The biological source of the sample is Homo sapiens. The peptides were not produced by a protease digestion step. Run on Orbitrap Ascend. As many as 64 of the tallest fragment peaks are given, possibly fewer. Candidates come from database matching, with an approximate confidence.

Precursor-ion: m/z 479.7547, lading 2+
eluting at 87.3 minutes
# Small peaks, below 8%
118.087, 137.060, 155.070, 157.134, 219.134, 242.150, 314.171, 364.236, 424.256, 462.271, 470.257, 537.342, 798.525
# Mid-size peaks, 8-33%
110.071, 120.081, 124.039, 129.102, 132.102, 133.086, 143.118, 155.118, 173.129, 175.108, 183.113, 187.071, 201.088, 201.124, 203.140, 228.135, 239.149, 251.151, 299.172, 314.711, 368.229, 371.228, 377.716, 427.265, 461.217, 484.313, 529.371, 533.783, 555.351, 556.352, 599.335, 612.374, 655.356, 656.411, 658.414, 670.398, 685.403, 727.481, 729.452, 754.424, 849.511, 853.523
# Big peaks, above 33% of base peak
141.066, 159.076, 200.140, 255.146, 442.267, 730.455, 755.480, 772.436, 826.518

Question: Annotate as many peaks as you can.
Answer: 118.087 y1 +V, 255.146 y2 +H, 368.229 y3 +L, 685.403 y6 +GFL, 772.436 y7 +S, 187.071 b2 +GE, 754.424 y7-H2O, 377.716 y7-H2O++, 159.076 a2, 364.236 int. LLH, 110.071 immonium H, 120.081 immonium F

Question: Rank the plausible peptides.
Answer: GESGFLLHV, 0.99
Probably co-isolated: NLAEKLIGV (2+, m/z 478.79): 175.108 y2, 228.135 b2, 299.172 b3, 529.371 y5, 658.414 y6, 729.452 y7